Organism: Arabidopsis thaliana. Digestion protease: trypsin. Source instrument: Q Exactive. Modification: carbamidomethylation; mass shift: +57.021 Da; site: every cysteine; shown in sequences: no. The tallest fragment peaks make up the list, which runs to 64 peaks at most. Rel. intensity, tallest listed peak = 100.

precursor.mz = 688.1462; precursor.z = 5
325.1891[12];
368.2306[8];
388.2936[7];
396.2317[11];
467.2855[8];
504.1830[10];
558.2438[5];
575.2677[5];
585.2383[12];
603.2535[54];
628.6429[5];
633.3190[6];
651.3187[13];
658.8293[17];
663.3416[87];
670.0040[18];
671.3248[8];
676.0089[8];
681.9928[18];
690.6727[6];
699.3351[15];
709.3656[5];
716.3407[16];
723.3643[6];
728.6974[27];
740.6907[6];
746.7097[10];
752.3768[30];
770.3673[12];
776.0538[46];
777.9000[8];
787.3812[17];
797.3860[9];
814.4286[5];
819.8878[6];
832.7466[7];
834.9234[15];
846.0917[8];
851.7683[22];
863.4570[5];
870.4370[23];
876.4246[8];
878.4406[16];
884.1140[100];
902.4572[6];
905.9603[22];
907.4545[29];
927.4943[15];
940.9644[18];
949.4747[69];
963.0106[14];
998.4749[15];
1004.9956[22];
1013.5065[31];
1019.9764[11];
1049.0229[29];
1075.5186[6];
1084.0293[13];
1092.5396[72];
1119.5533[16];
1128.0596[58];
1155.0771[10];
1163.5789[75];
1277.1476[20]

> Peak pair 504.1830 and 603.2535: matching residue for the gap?
Measured gap 99.0705 versus residue mass 99.0684: a match to valine (V).

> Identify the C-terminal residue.
Lysine, written K.

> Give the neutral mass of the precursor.
Multiplying (m/z − 1.00728) by 5 gives a neutral mass of 3435.695 Da.

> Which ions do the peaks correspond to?
325.1891 (int. PGGI) | 388.2936 (y3) | 504.1830 (b5) | 603.2535 (b6) | 633.3190 (y17^3) | 676.0089 (y18^3) | 709.3656 (y12^2) | 716.3407 (b7) | 728.6974 (y20^3) | 752.3768 (y21^3) | 776.0538 (y22^3) | 777.9000 (y13^2) | 787.3812 (b8) | 832.7466 (y24^3) | 834.9234 (y14^2) | 851.7683 (y25^3) | 870.4370 (y15^2) | 884.1140 (y26^3) | 905.9603 (y16^2) | 940.9644 (y17-NH3^2) | 949.4747 (y17^2) | 998.4749 (b11) | 1004.9956 (y18-NH3^2) | 1013.5065 (y18^2) | 1049.0229 (y19^2) | 1084.0293 (y20-NH3^2) | 1092.5396 (y20^2) | 1119.5533 (y21-NH3^2) | 1128.0596 (y21^2) | 1155.0771 (y22-NH3^2) | 1163.5789 (y22^2) | 1277.1476 (y25^2)

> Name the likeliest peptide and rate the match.
ACGTNVIAPGGIAASAQSAANHNATIDRDEDKIK 0.99

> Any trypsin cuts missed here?
Yes, 2; the enzyme did not cut after R28 and K32.

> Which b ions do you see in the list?
b5, b6, b7, b8 and b11.

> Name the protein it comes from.
Late embryogenesis abundant protein 31 (RAB28, Q9LJ97), residues 169 to 202; number of other genes with the same peptide: 2.

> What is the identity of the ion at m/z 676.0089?
m/z 676.0089 is labelled y18^3, which refers to the last 18 residues (QSAANHNATIDRDEDKIK), charge 3+.